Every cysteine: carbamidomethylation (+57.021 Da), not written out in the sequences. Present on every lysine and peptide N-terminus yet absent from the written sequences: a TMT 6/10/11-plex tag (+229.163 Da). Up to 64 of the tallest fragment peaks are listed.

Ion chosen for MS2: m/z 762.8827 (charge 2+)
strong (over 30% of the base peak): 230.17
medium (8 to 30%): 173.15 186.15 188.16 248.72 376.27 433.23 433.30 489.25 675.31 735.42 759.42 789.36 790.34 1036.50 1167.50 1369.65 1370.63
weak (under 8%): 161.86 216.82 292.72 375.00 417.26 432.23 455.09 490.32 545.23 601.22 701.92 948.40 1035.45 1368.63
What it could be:
  GSDGEDSASGGK	0.99
Explained intensity: 57% | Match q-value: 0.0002 | Protein match: Separin (ESPL1, Q14674) | Neutral mass: 1523.751 Da | Order not fixed by the main ion series: G1-D3, G4-E5, S7-A8
Peaks accounted for:
230.17,tag ion
376.27,y1
433.30,y2
489.25,b3
490.32,y3
675.31,b5
735.42,y6
790.34,b6
948.40,b8
1035.45,b9
1036.50,y9

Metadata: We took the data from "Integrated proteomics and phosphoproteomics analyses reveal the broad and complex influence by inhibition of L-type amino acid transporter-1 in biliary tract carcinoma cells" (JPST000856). Origin (species): Homo sapiens. Digestion was done with trypsin. MS instrument: Q Exactive.